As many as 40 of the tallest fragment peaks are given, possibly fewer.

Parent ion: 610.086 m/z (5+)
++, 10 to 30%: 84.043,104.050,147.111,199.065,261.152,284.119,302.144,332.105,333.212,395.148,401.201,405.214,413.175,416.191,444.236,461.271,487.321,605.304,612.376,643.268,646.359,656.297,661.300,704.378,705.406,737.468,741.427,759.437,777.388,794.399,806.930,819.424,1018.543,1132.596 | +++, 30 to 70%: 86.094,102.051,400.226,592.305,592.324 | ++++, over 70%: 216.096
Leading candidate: TNISDEESEQATEMLVHNAQNLMQSVK (fairly high)
Backbone bonds with an ion: 10 of 26 | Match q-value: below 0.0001 | From protein: Vinculin (VCL, P18206) | Location: 1077-1103 | Organism: Homo sapiens | Precursor neutral mass: 3045.394 Da | Order not fixed by the main ion series: T1-N2, I3-E13, M14-H17, A19-Q20, S25-V26
Ion assignments: 147.11 = y1, 333.21 = y3, 461.27 = y4, 592.31 = y5, 705.41 = y6, 819.42 = y7, 1018.54 = y9, 1132.60 = y10, 806.93 = y14 2+, 216.10 = b2, 643.27 = b6-NH3, 84.04 = imm(E-H2O), 86.09 = imm(L/I), 104.05 = imm(M)

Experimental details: Sample organism: Homo sapiens. Sample details: material: induced pluripotent stem cells; strain: 32R1-P32. Protease: trypsin. Analysis was carried out on TripleTOF 5600.